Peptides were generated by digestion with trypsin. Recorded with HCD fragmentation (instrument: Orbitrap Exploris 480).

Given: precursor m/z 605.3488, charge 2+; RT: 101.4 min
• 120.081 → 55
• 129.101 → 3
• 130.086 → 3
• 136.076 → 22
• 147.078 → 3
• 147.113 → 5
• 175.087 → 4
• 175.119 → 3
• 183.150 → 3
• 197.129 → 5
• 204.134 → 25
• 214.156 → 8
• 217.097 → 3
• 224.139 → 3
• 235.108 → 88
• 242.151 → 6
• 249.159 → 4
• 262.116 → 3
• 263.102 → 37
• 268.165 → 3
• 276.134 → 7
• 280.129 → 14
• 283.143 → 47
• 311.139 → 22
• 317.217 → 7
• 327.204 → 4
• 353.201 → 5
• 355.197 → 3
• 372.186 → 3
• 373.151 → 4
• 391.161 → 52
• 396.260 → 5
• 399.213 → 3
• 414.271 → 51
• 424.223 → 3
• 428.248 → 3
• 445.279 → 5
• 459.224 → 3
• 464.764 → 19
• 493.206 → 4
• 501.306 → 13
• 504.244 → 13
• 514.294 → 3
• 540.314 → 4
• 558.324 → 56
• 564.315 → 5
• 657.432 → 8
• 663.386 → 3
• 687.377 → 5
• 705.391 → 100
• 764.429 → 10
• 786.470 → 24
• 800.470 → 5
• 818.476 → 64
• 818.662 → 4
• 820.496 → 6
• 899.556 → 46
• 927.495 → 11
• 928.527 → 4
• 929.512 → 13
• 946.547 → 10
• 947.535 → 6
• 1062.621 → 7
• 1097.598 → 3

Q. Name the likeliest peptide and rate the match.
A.
1) FYLEVLQGLK | 0.98

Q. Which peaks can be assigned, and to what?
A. Imm-F = 120.081, a2 = 283.143, y8 = 899.556, y7 = 786.470, b2 = 311.139, Imm-Y = 136.076, y6 = 657.432, y3 = 317.217, y9 = 1062.621, y4 = 445.279, y1 = 147.113, y4-NH3 = 428.248, y1-H2O = 129.101, y1-NH3 = 130.086, b3 = 424.223
Likely interfering peptide: DFQLFGSPLGK, charge 2, m/z 604.82; its peaks: y2 = 204.134, b2 = 263.102, b3 = 391.161, y4 = 414.271, y5 = 501.306, b4 = 504.244, y6 = 558.324, y7 = 705.391, y8 = 818.476